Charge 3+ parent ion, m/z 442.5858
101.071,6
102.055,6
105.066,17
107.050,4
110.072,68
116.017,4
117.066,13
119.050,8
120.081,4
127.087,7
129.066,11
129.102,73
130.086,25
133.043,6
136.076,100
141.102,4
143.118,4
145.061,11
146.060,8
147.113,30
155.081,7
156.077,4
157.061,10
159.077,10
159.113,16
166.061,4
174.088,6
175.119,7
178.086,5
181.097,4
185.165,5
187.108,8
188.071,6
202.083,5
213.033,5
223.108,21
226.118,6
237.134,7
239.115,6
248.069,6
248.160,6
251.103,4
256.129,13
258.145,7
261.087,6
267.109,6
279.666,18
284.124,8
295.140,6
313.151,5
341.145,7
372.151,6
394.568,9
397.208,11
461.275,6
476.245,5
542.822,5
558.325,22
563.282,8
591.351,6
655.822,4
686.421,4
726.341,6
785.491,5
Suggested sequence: SGPE[Carbamidomethyl]LVKPGASVK (60%); alternatively [Carbamidomethyl]-SGPELVKPGASVK (15%)
These differ only in where the modification sits.
Explained peaks for the first candidate:
| m/z | ion |
|---|---|
| 147.11 | y1 |
| 461.28 | y5 |
| 558.33 | y6 |
| 279.67 | y6^2 |
| 686.42 | y7 |
| 785.49 | y8 |
| 542.82 | y10^2 |
| 591.35 | y11^2 |
| 394.57 | y11^3 |
| 145.06 | b2 |
| 129.10 | y1-18 |
| 130.09 | y1-17 |
| 117.07 | a2 |

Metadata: The sample was digested using trypsin. Instrument used: Q Exactive HF. Fragmentation used: HCD.